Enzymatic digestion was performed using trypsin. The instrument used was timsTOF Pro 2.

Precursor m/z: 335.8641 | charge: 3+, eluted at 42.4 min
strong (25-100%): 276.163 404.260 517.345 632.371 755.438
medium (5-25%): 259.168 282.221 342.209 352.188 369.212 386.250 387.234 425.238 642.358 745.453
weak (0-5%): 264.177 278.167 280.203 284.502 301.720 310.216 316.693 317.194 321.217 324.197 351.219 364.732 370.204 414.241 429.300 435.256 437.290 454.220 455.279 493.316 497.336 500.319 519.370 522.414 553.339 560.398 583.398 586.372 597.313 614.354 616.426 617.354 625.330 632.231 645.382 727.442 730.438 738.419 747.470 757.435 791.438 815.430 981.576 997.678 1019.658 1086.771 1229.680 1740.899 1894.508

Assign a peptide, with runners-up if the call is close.
M[Oxidation]LLDIKTR, 0.99

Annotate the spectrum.
y2 = 276.16, y5++ = 316.69, y3-H2O = 386.25, y3-NH3 = 387.23, y3 = 404.26, b4-CH4SO = 425.24, y4-NH3 = 500.32, y4 = 517.35, y5-H2O = 614.35, y5 = 632.37, y6-H2O = 727.44, y6 = 745.45

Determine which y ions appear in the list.
y2, y3, y4, y5 and y6.

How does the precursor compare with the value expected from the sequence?
The computed m/z is 335.8636; the error is therefore +1.6 ppm.

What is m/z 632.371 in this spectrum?
You are looking at y5 at m/z 632.371, which corresponds to the last 5 residues (DIKTR), charge 1+.